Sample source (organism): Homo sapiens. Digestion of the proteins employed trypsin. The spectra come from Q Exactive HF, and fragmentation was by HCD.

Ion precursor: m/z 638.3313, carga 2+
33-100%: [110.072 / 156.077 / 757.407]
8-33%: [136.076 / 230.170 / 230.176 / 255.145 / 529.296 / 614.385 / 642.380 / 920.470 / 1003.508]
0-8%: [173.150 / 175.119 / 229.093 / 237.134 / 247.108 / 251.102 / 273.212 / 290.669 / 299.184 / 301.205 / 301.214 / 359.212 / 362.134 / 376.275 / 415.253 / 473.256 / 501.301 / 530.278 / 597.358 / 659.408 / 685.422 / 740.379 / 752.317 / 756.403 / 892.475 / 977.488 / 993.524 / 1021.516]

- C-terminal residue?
  Residue: histidine (H).

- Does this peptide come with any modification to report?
  Yes. On the peptide: a TMT 6/10/11-plex tag on the N-terminus.

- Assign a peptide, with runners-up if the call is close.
  (tmt)-ANNIDYTVH, probability 0.99

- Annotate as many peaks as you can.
  y1+	156.08
y2+	255.15
b1+	301.21
b2+	415.25
b3+	529.30
b4+	642.38
b5+	757.41
b6+	920.47
b7+	1021.52
y2-H2O+	237.13
b5-NH3+	740.38
b7-H2O+	1003.51
a1+	273.21
a3+	501.30
a4+	614.39
a6+	892.48
a7+	993.52
int(NN)	229.09
imm. H	110.07
imm. Y	136.08
tag ion	230.17

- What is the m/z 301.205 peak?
  The ion b1+ gives the peak at m/z 301.205; it corresponds to the first residue (A), charge 1+.